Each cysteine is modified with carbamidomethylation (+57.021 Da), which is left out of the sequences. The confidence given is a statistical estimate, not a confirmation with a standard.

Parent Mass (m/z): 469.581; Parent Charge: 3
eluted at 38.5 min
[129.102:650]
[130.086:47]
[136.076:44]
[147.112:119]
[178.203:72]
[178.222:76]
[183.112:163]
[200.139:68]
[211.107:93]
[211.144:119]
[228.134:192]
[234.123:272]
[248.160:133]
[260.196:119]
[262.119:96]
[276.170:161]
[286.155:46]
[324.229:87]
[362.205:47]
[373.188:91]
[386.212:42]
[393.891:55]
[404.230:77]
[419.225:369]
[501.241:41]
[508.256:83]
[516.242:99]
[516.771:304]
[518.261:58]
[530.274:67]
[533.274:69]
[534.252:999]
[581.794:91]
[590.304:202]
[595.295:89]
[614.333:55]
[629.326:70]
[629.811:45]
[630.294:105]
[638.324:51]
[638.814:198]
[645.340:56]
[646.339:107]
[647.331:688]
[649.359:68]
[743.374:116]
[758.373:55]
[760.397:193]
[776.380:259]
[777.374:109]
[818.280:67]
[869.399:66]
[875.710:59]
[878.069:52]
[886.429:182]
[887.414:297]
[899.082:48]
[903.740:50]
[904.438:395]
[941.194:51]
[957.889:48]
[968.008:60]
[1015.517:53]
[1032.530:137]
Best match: INFKQELN[Deamidated]GNTK 99%
Modified residues: deamidation on N8
Calculated monoisotopic mass: 1405.7201 Da
Cleavages seen: 10 of 11
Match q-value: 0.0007
Order not shown by the fragments: I1-N2
What each peak is: y_5 at 534.252, y_6 at 647.331, y_1-H2O at 129.102, y_8 at 904.438, y_4 at 419.225, y_9++ at 516.771, y_8-NH3 at 887.414, NF-CO internal at 234.123, y_7 at 776.380, y_10++ at 590.304, y_11-NH3++ at 638.814, b_6 at 760.397, b_2 at 228.134, y_8-H2O at 886.429, FK internal at 276.170, y_9 at 1032.530, y_2 at 248.160, y_1 at 147.112, b_6-NH3 at 743.374, y_5-H2O at 516.242, NF internal at 262.119, b_2-NH3 at 211.107, y_10-NH3++ at 581.794, y_9-NH3++ at 508.256, FKQ internal at 404.230, y_6-H2O at 629.326, FKQE internal at 533.274, a_2 at 200.139, y_7-H2O at 758.373, b_5-NH3 at 614.333, y_9-NH3 at 1015.517, y_11-H2O++ at 638.324, y_3 at 362.205, y_1-NH3 at 130.086

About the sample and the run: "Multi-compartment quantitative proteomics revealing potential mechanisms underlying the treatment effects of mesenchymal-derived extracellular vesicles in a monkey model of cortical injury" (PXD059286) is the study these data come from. organism=Macaca mulatta. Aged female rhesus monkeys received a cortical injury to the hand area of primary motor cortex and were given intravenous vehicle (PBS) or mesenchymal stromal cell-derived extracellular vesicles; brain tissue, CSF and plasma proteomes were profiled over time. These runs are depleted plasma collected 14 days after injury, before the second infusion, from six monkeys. Sample conditions: material: depleted plasma; health: cortical injury of primary motor cortex; time: 14 days after injury (before second infusion). Protease used: trypsin. Tandem mass spectra were obtained on Orbitrap Fusion Lumos by means of HCD fragmentation.